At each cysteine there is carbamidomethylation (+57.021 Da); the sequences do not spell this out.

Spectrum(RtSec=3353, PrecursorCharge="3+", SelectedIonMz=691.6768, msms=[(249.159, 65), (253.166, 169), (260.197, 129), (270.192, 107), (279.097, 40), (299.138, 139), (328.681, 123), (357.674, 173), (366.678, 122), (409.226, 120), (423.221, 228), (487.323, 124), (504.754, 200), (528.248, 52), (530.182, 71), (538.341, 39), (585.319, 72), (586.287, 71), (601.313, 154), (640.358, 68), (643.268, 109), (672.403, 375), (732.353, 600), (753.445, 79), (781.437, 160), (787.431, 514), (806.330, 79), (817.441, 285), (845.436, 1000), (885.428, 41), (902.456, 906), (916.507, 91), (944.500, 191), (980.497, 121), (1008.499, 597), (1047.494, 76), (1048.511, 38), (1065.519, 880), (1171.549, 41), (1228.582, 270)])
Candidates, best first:
* LRPM(+15.99)SMLYYDDGQNIIK [uncertain]
* LRPMSM(+15.99)LYYDDGQNIIK [uncertain]
The fragments leave the site open.
Neutral mass: 2072.009 Da
Assigned peaks, assuming the first: b(2)-NH3 = 253.166, y(2) = 260.197, b(2) = 270.192, int(YD) = 279.097, b(6)-H2O(2+) = 357.674, b(6)(2+) = 366.678, b(7)(2+) = 423.221, y(4) = 487.323, b(8)(2+) = 504.754, b(9)(2+) = 586.287, b(5) = 601.313, y(6) = 672.403, b(6) = 732.353, b(7)-CH4SO = 781.437, y(7) = 787.431, a(7) = 817.441, b(7) = 845.436, y(8)-NH3 = 885.428, y(8) = 902.456, b(8)-CH4SO = 944.500, a(8) = 980.497, b(8) = 1008.499, y(9) = 1065.519, y(10) = 1228.582

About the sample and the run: The specimen is from Homo sapiens. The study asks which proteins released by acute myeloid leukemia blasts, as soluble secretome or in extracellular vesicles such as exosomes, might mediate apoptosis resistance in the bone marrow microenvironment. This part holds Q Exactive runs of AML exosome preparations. Recorded for this sample: material: exosomes (extracellular vesicles) from AML blasts; clinical group: acute myeloid leukemia; method: LC-MS/MS, Q Exactive. The peptides result from digestion with trypsin. Tandem mass spectra were obtained by HCD.